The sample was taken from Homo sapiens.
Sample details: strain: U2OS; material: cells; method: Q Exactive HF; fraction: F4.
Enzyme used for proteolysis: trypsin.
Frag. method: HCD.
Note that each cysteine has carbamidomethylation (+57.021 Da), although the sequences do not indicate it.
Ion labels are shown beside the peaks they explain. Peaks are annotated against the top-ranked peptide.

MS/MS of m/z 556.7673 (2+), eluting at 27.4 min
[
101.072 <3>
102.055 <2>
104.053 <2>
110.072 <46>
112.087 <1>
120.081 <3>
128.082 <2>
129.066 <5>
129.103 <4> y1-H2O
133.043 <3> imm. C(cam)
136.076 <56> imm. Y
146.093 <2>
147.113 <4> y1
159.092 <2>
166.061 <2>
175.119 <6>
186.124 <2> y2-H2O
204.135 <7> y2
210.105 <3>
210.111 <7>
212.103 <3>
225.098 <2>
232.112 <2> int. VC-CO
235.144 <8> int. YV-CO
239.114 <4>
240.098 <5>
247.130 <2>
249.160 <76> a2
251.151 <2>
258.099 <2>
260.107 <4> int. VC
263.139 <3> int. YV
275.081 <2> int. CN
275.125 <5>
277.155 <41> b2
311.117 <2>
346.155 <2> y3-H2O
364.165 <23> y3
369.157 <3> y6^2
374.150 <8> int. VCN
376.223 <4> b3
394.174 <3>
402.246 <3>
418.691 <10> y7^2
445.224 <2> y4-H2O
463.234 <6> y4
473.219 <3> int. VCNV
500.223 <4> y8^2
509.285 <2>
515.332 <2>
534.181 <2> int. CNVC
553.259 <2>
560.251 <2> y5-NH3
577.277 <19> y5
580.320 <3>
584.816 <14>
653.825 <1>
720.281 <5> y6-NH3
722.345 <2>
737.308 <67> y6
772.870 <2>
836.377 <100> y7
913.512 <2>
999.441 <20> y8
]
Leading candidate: LYVCNVCGK [confident]
PTMs: only the fixed ones; Theoretical neutral mass: 1111.5154 Da; Precursor error: +4.1 ppm; Share of listed intensity explained: 77%; Bond coverage: 8 of 8; Protein: Zinc finger protein 623 (ZNF623, O75123); Measured neutral mass: 1111.520 Da